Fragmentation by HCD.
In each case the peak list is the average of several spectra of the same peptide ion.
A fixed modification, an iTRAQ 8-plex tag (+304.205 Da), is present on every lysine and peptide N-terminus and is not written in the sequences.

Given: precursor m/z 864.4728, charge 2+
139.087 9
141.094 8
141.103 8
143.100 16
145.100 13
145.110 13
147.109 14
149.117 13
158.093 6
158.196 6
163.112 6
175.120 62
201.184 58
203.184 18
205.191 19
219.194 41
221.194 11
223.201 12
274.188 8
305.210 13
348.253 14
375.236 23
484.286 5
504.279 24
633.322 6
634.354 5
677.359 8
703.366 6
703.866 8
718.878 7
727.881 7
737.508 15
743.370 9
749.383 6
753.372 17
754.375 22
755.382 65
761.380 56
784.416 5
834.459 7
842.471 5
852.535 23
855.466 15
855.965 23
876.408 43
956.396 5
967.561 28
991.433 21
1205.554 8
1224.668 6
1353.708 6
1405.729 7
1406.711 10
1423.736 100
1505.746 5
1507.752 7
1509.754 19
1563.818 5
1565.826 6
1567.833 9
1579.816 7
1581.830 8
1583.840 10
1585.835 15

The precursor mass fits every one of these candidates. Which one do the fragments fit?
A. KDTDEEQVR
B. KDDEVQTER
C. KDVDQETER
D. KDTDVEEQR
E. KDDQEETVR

Candidate E: KDDQEETVR. Matched ions (b and y): 7 for A, 7 for B, 5 for C, 5 for D and 15 for E.

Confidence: 0.99
Peak annotations: y1 (175.120); y2 (274.188); y3 (375.236); y4 (504.279); y5 (633.322); y6 (761.380); y7 (876.408); y8 (991.433); b1 (737.508); b2 (852.535); b3 (967.561); b5 (1224.668); b6 (1353.708); b6++ (677.359); b7++ (727.881); y1-NH3 (158.093); y6-H2O (743.370); b7-H2O++ (718.878); parent-H2O++ (855.466); parent-NH3++ (855.965); tag ion (305.210)